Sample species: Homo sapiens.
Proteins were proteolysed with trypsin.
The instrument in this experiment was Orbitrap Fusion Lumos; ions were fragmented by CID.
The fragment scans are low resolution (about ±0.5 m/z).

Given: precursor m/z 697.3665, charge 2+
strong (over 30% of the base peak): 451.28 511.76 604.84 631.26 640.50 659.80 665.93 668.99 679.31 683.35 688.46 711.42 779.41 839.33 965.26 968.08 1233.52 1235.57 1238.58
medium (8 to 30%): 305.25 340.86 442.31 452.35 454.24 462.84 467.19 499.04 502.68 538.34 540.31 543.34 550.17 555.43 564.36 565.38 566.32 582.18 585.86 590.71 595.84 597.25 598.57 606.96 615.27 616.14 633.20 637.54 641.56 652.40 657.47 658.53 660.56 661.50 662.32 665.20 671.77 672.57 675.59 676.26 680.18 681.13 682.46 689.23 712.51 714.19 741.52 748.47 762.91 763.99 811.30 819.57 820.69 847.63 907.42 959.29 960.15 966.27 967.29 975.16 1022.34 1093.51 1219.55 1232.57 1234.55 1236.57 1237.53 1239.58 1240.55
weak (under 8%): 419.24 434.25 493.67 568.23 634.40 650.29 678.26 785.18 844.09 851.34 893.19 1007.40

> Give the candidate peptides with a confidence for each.
(tmtpro)-NC(mmts)DGVPALVR
Reliability: 95%

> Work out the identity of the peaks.
| m/z | ion |
|---|---|
| 419.24 | b1 |
| 540.31 | a2 |
| 550.17 | b2-18 |
| 555.43 | y5 |
| 568.23 | b2 |
| 665.20 | b3-18 |
| 683.35 | b3 |
| 688.46 | precursor-18^2+ |
| 711.42 | y7 |
| 712.51 | y7 13C |
| 839.33 | b5 |
| 1007.40 | b7 |
| 1219.55 | b9 |

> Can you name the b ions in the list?
b1, b2, b3, b5, b7 and b9.

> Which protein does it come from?
Catenin delta-1 (CTNND1, O60716), residues 449 to 458.

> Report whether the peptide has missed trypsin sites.
Zero missed sites.